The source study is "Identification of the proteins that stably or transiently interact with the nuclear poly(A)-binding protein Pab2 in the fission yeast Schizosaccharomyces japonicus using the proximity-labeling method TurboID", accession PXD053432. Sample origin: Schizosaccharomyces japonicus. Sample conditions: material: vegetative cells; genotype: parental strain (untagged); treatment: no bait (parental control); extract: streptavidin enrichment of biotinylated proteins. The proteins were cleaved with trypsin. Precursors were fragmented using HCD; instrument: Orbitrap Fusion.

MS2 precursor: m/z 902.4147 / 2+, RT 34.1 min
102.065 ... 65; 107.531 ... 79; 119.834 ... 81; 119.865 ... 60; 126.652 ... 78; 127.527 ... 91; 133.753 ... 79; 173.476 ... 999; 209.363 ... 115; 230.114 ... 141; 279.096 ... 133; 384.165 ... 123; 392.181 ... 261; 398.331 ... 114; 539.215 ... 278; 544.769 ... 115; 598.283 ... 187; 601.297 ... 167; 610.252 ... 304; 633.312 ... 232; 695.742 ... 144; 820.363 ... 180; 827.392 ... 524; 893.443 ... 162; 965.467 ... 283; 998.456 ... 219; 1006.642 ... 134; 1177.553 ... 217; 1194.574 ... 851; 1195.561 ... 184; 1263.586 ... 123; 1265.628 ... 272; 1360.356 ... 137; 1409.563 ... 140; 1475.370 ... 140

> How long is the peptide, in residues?
The peptide has 17 residues.

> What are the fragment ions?
230.114 = y_2; 601.297 = y_6; 827.392 = y_8; 998.456 = y_10; 1194.574 = y_12; 1265.628 = y_13; 633.312 = y_13++; 279.096 = b_2; 392.181 = b_3; 539.215 = b_4; 610.252 = b_5; 1177.553 = y_12-NH3; 598.283 = PEGADK internal

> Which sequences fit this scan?
DYLM[+15.9949]APVGNPEGADKPN
Assignment confidence: 0.99

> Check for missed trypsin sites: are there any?
It has none.

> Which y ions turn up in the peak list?
y2, y6, y8, y10, y12 and y13.

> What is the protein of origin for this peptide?
Fructose-bisphosphate aldolase (SJAG_01310, B6K0B6), residues 308 to 324.